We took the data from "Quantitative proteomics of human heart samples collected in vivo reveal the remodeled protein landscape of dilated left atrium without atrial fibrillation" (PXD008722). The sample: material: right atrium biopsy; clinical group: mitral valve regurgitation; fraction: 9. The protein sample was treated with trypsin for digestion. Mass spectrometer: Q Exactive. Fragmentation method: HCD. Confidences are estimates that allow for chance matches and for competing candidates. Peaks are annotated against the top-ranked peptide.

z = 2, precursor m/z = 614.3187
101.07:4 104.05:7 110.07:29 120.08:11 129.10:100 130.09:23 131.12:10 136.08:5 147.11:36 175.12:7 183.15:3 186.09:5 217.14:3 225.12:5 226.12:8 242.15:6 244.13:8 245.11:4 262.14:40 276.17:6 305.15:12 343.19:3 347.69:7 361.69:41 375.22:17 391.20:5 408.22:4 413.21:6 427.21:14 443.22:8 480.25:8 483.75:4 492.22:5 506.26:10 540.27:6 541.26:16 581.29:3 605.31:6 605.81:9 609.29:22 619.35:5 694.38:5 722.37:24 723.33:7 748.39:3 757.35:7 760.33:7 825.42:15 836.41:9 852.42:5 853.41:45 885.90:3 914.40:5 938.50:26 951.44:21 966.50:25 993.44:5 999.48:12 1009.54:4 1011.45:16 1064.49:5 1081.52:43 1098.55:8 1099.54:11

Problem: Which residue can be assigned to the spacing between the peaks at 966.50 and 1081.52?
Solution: A residue mass of 115.03, that of aspartate (D), matches the observed gap of 115.02.

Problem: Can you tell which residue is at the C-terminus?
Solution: Lysine, symbol K.

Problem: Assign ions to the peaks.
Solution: 147.11 -> y1+ +K | 262.14 -> y2+ +D | 375.22 -> y3+ +L | 506.26 -> y4+ +M | 619.35 -> y5+ +L | 748.39 -> y6+ +E | 443.22 -> y7++ +H | 343.19 -> b2+ +RW | 480.25 -> b3+ +H | 609.29 -> b4+ +E | 305.15 -> b4++ | 722.37 -> b5+ +L | 361.69 -> b5++ | 853.41 -> b6+ +M | 427.21 -> b6++ | 966.50 -> b7+ +L | 483.75 -> b7++ | 1081.52 -> b8+ +D | 541.26 -> b8++ | 129.10 -> y1-H2O+ | 130.09 -> y1-NH3+ | 244.13 -> y2-H2O+ | 245.11 -> y2-NH3+ | 1064.49 -> b8-NH3+ | 581.29 -> a4+ | 694.38 -> a5+ | 825.42 -> a6+ | 938.50 -> a7+ | 605.31 -> prec-H2O++ | 605.81 -> prec-NH3++ | 104.05 -> imm M | 110.07 -> imm H

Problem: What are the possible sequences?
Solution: RWHELMLDK
Confidence: near certain, 99%

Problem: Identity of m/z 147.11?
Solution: The ion observed at m/z 147.11 is y1+. It represents the last residue (K), charge 1+.

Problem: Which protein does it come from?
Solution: Acid ceramidase (ASAH1, Q13510), residues 61 to 69.